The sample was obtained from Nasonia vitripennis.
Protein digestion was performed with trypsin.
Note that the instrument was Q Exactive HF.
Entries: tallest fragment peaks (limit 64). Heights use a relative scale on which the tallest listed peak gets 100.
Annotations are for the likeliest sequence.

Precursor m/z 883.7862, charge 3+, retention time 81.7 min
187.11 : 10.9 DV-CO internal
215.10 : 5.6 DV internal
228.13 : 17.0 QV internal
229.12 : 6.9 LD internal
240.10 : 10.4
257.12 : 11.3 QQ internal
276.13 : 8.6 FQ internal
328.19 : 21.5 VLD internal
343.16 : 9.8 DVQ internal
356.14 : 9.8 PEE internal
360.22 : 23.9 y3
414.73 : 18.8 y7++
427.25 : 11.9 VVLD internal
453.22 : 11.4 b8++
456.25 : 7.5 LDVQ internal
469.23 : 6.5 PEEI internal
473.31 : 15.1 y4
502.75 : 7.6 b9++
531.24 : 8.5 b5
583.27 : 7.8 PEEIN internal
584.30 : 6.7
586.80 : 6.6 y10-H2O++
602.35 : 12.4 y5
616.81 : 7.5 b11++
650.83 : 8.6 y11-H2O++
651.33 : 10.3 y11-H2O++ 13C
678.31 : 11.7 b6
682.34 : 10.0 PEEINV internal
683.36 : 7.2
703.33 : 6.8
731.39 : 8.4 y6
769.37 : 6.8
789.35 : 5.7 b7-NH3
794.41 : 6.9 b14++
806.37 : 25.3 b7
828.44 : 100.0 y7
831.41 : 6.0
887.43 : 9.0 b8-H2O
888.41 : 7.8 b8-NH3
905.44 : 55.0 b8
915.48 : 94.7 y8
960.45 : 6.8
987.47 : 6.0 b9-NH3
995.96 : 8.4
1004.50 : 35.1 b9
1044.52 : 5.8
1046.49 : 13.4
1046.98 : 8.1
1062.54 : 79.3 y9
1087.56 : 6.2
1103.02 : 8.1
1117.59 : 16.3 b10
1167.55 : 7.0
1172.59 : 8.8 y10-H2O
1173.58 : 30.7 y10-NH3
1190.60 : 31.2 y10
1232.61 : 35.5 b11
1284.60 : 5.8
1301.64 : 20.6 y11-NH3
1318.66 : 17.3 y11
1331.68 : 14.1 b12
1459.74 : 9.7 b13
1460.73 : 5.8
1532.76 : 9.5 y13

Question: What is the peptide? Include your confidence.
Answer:
#1 ADKDTFQVVLDVQQFSPEEINVK (99%)

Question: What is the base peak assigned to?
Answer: m/z 828.44 = y7; the last 7 residues (PEEINVK), charge 1+.

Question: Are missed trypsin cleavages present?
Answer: n = 1; after K3.

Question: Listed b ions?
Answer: b5, b6, b7, b8, b9, b10, b11, b12, b13 and b14.

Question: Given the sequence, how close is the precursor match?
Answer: The theoretical m/z is 883.7851, which gives an error of +1.3 ppm.